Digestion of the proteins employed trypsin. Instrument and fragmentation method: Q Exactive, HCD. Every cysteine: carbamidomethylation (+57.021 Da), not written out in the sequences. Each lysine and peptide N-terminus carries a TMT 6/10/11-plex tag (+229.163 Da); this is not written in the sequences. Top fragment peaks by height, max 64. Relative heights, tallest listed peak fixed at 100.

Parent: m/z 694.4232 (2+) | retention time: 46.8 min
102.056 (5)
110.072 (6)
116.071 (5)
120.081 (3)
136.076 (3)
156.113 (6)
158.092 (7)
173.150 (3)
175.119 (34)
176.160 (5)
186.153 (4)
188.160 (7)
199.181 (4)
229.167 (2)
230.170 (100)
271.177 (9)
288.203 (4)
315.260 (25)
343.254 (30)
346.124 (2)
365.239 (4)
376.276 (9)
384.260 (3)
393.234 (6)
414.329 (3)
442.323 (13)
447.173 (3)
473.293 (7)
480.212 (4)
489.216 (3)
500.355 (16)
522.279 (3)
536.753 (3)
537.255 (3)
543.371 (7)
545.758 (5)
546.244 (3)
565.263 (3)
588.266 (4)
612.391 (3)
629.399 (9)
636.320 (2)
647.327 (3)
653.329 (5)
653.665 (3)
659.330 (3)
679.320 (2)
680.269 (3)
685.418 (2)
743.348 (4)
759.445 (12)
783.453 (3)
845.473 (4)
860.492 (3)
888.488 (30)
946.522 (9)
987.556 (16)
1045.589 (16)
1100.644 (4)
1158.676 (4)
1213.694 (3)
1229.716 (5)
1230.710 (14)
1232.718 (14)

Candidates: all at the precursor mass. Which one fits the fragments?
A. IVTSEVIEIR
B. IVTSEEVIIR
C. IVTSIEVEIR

Candidate B. For the b and y ions, the match counts are 11 for A, 14 for B and 9 for C.

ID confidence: very strong
Fragment ions: 175.119 y_1, 288.203 y_2, 500.355 y_4, 629.399 y_5, 845.473 y_7, 946.522 y_8, 1045.589 y_9, 343.254 b_1, 442.323 b_2, 543.371 b_3, 759.445 b_5, 888.488 b_6, 987.556 b_7, 1100.644 b_8, 158.092 y_1-NH3, 271.177 y_2-NH3, 384.260 y_3-NH3, 612.391 b_4-H2O, 315.260 a_1, 414.329 a_2, 860.492 a_6, 685.418 precursor-H2O(2+), 346.124 internal SEE, 447.173 internal TSEE, 102.056 immonium E, 230.170 whole tag